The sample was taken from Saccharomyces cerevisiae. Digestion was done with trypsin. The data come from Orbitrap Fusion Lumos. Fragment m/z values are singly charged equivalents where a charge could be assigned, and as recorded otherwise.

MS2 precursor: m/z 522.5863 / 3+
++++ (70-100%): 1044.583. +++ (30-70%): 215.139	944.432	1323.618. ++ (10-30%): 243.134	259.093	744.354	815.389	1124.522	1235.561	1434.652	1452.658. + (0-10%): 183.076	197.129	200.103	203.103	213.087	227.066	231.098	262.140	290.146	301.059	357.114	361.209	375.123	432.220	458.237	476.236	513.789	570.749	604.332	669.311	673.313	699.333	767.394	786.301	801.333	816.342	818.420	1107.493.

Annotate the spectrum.
262.140 = y2; 361.209 = y3; 476.236 = y4; 604.332 = y5; 767.394 = y6; 1124.522 = y9; 1323.618 = y11; 1452.658 = y12; 243.134 = b2; 1107.493 = y9-NH3; 1235.561 = y10-NH3; 1434.652 = y12-H2O; 215.139 = a2; 200.103 = internal AQ

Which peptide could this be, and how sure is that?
{"LEAQNNEYKDVDK": "99%"}

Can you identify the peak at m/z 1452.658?
The ion y12 accounts for m/z 1452.658: the last 12 residues (EAQNNEYKDVDK), charge 1+.

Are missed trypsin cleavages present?
1 missed, following K9.

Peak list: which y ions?
y2, y3, y4, y5, y6, y9, y11 and y12.